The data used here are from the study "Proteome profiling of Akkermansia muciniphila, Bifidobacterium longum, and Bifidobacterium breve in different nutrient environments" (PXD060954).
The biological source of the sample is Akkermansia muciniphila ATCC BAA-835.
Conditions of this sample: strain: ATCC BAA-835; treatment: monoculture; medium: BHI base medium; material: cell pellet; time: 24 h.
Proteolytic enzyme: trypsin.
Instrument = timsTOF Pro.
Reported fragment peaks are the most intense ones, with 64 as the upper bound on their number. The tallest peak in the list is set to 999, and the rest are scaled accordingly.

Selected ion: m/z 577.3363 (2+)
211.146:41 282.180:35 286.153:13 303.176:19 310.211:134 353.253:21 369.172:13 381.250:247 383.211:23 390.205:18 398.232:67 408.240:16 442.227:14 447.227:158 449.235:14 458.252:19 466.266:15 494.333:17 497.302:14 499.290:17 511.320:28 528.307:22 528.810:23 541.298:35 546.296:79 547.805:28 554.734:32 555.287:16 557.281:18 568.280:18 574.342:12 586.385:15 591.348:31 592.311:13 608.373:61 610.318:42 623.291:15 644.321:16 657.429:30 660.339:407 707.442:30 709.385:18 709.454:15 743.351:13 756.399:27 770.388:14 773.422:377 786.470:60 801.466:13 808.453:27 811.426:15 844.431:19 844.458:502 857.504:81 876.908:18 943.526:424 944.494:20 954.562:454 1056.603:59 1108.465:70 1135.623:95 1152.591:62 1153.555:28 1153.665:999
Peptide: PIVALNVGSQR, 0.99
Mods: none | Share of listed intensity explained: 70% | Source protein: Cell division protein FtsA (CXT95_03045, A0AAX0WL85) | Protein positions: 6-16 | Observed mass: 1152.658 Da | Residues whose order the peaks leave open: Q10-R11
Fragment assignments: p at 1153.665, y8 at 844.458, y9 at 943.526, y6 at 660.339, y7 at 773.422, b4 at 381.250, y4 at 447.227, b3 at 310.211, y5 at 546.296, b6 at 608.373, y10 at 1056.603, b2 at 211.146, b6-NH3 at 591.348, b7 at 707.442, y7-NH3 at 756.399, y10^2 at 528.810, a4 at 353.253, y2 at 303.176, y3 at 390.205, b5 at 494.333, y2-NH3 at 286.153